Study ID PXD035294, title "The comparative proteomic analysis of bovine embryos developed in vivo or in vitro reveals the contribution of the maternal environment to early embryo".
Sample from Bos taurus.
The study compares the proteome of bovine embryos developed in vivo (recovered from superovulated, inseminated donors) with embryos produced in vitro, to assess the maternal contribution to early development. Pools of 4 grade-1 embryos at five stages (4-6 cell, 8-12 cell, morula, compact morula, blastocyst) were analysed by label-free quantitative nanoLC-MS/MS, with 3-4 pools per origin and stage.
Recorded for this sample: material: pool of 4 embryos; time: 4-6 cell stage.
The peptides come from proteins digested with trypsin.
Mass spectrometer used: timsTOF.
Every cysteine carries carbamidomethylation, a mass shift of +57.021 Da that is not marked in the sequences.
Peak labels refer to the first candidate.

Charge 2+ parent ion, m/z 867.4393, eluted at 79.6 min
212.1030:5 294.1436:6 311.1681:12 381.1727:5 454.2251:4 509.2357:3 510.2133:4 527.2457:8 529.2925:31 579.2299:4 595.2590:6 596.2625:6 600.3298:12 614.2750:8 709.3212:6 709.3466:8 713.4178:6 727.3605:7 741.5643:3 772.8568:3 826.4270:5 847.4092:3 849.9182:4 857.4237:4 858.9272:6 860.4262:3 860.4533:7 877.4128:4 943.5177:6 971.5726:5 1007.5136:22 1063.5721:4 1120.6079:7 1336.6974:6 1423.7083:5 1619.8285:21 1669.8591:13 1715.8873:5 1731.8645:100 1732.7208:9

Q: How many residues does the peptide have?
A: 16 amino acid residues.

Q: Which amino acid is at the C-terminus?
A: K, lysine.

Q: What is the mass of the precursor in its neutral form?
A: Multiplying (m/z − 1.00728) by 2 gives a neutral mass of 1732.864 Da.

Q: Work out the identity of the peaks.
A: y5 = 529.2925, y6 = 600.3298, y7 = 713.4178, y8 = 860.4533, y9 = 1007.5136, y10 = 1120.6079, y12 = 1336.6974, y13 = 1423.7083, y15 = 1619.8285, b2 = 212.1030, b3 = 311.1681, b5 = 527.2457, b6 = 614.2750, b7 = 727.3605, y9-64 = 943.5177, b3-17 = 294.1436, b4-17 = 381.1727, b5-18 = 509.2357, b5-17 = 510.2133, b6-18 = 596.2625, b7-18 = 709.3466, prec-17(2+) = 858.9272

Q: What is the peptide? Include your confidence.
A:
  NPVSESIFM[Oxidation]LAGPDLK [0.99]

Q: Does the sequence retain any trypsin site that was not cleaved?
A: No missed cleavages.

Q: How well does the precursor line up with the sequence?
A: The deviation from the calculated m/z of 867.4426 is -3.8 ppm.

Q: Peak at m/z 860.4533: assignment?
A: At m/z 860.4533 the ion is y8, which denotes the last 8 residues (MLAGPDLK), charge 1+.